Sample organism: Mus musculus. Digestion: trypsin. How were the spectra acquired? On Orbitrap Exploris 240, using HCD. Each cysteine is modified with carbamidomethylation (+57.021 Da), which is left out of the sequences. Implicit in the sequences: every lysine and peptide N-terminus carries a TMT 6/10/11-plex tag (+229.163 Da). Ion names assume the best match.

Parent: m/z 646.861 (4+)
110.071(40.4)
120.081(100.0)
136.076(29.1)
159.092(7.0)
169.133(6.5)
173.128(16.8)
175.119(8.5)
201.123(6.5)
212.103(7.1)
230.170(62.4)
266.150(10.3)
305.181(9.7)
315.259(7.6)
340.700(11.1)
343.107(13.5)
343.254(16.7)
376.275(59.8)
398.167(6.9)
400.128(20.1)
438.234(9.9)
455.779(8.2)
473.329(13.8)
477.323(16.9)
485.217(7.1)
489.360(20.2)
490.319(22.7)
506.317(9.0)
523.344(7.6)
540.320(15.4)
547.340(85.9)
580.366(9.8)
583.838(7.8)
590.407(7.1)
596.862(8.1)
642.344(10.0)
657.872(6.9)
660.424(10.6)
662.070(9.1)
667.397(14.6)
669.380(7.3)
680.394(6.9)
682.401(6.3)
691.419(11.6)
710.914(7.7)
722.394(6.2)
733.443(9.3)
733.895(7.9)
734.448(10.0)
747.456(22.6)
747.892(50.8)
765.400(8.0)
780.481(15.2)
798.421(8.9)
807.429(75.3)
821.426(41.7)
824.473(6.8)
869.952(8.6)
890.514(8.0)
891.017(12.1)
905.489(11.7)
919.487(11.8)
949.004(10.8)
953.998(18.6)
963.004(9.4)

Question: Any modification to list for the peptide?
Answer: Modifications to report: none.

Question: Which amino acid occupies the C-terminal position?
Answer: Lysine, K.

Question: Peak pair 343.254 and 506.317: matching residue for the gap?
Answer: The match is tyrosine (Y): gap 163.063, residue mass 163.063.

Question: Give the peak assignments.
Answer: Imm-F (120.081), Imm-Y (136.076), internal SL-CO (173.128), internal SL (201.123), internal PN (212.103), whole tag (230.170), a1 (315.259), b1 (343.254), y1 (376.275), y2 (490.319), b2 (506.317), y3 (547.340), b8++ (642.344), y4 (660.424), b3 (669.380), y5 (747.456), b10++ (747.892), b4 (798.421), b11++ (821.426), b12++ (869.952), b13++ (919.487), b14-H2O++ (953.998), b14++ (963.004)

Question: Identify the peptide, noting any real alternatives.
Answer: LYYEESLRPNFPVSIGNK, probability 0.99

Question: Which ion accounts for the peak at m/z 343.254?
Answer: For m/z 343.254, the assignment is b1: the first residue (L), charge 1+.